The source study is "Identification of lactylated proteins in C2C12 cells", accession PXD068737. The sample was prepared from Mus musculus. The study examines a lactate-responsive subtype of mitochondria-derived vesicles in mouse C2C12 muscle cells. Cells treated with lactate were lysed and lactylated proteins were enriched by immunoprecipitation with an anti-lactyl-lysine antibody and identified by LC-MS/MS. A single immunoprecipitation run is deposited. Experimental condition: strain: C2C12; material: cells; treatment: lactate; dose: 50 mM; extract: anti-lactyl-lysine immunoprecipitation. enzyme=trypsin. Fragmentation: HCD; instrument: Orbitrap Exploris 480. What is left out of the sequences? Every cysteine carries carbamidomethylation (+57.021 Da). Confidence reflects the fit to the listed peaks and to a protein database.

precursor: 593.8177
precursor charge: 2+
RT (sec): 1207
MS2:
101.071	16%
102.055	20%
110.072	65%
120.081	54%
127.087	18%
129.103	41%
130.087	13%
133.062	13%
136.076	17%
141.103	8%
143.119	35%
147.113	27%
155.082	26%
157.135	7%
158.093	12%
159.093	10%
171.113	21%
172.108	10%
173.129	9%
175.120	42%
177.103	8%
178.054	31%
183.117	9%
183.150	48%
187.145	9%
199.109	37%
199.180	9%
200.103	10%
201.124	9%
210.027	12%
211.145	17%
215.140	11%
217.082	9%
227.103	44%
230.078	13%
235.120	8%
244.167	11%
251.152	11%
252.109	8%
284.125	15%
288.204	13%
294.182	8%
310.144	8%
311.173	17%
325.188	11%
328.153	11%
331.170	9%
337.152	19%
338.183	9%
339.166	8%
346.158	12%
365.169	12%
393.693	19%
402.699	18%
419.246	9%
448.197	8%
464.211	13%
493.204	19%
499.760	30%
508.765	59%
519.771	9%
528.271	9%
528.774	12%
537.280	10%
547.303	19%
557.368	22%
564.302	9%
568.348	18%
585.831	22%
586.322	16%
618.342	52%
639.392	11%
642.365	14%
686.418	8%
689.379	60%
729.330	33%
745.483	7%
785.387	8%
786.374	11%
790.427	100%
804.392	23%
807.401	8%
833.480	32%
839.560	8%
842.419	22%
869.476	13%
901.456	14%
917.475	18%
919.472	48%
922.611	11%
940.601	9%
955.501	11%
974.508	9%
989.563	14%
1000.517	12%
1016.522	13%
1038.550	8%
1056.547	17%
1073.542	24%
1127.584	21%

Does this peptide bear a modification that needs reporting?
No modification to report.

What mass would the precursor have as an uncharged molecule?
Take the m/z, subtract 1.00728, multiply what remains by 2, and you get 1185.621 Da.

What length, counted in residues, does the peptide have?
11 residues.

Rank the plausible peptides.
1. LGPETAAQMLR (prob. 99%)

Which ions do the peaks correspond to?
101.071 → imm(Q)
102.055 → imm(E)
143.119 → a2
158.093 → y1-NH3
171.113 → b2
175.120 → y1
284.125 → int(GPE)
288.204 → y2
328.153 → int(PET)
419.246 → y3
499.760 → y9-H2O++
508.765 → y9++
528.271 → y10-H2O++
537.280 → y10++
547.303 → y4
618.342 → y5
689.379 → y6
790.427 → y7
901.456 → y8-H2O
919.472 → y8
1016.522 → y9
1073.542 → y10

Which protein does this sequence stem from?
Signal-induced proliferation-associated protein 1 (Sipa1, P46062), residues 734 to 744.